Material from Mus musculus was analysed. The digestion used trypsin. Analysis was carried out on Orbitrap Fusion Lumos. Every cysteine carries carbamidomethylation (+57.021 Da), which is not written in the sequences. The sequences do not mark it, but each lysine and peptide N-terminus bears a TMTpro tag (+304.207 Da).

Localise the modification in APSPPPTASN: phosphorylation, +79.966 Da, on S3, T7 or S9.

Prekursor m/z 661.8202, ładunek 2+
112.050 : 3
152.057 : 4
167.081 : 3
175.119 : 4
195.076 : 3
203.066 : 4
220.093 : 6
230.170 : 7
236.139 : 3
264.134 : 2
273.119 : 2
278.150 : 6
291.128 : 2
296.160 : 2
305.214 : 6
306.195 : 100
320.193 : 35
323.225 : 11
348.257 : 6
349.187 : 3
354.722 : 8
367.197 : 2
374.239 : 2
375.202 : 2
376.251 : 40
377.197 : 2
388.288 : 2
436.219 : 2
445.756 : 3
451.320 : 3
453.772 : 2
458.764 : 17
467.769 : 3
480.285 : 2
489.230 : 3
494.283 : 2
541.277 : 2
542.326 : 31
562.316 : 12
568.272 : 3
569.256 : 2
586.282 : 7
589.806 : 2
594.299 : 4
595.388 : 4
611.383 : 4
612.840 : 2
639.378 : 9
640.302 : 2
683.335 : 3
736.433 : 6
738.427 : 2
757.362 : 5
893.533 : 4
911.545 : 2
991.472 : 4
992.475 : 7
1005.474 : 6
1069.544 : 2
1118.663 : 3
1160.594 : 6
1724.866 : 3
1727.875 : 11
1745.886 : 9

Supporting ion data: y5 at 489.230, y6 at 586.282 and y7 at 683.335. Fit: S3, not T7. On the basis of y2 at 220.093, y6 at 586.282 and y7 at 683.335, the site that fits is S3, not S9. The modification sits at S3, so the peptide is APS(ph)PPPTASN.

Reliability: 99%
Peak identities: y2-NH3 = 203.07, y2 = 220.09, y3-H2O = 273.12, int PPT-H2O = 278.15, y3 = 291.13, int PPT = 296.16, whole tag = 305.21, a1 = 348.26, int PPTA = 367.20, b1 = 376.25, y5 = 489.23, b3-H3PO4 = 542.33, y6-H2O = 568.27, y6-NH3 = 569.26, y6 = 586.28, b4-H3PO4 = 639.38, b3 = 640.30, y7 = 683.34, b5-H3PO4 = 736.43